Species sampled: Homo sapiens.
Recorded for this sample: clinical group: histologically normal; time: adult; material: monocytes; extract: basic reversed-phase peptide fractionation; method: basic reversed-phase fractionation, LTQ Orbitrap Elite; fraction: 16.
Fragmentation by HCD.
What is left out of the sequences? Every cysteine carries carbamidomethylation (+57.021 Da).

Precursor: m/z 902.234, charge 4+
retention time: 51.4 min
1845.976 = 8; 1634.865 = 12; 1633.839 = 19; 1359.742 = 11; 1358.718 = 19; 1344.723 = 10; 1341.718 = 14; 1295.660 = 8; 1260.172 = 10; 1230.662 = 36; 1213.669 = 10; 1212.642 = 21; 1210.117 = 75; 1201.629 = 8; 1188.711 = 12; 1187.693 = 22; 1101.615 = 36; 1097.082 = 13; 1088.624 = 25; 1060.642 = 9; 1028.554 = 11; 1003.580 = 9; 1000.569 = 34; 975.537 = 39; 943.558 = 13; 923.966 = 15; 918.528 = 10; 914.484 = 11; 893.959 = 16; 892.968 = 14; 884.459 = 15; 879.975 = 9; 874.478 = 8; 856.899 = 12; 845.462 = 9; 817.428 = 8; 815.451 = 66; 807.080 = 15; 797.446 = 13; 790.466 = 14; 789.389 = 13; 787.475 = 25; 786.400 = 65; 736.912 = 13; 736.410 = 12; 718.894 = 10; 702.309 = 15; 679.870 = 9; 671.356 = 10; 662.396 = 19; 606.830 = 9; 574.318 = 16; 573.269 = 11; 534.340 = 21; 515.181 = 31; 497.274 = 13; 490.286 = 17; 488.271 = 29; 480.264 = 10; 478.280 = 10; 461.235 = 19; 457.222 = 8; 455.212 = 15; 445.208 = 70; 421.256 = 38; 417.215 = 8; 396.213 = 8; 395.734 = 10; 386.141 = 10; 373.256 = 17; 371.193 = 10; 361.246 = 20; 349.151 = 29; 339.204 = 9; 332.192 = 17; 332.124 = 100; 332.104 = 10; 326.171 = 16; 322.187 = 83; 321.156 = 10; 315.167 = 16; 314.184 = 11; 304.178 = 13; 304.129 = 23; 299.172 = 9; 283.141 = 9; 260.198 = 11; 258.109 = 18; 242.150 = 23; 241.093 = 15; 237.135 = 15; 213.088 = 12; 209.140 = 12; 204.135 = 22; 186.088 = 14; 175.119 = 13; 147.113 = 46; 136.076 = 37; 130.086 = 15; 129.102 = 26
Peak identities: 129.102 is y1-H2O+, 130.086 is y1-NH3+, 136.076 is imm Y, 147.113 is y1+, 204.135 is y2+, 299.172 is internal QGL, 304.178 is b3-H2O+, 314.184 is y3-H2O+, 315.167 is y3-NH3+, 322.187 is b3+, 326.171 is internal VPE, 332.192 is y3+, 339.204 is internal PLQ, 371.193 is internal IEQ, 395.734 is b7++, 421.256 is b4+, 455.212 is internal PDIE, 461.235 is y4+, 478.280 is internal HVLQ, 488.271 is b9++, 534.340 is b5+, 574.318 is y5+, 662.396 is b6+, 786.400 is y7+, 790.466 is b7+, 807.080 is y21+++, 914.484 is y16++, 975.537 is b9+, 1088.624 is b10+, 1097.082 is y19++, 1187.693 is b11+, 1210.117 is y21++
Proposed peptide: ALHVLQQQGLVPEHVESRPLYSPLQPDIEQGK 0.99
PTMs: none; Intensity explained: 40%; Bond coverage: 16 of 31; Source protein: Dysferlin (DYSF, O75923); Position in protein: 1751-1782; Protein's organism: Homo sapiens; Precursor neutral mass: 3604.907 Da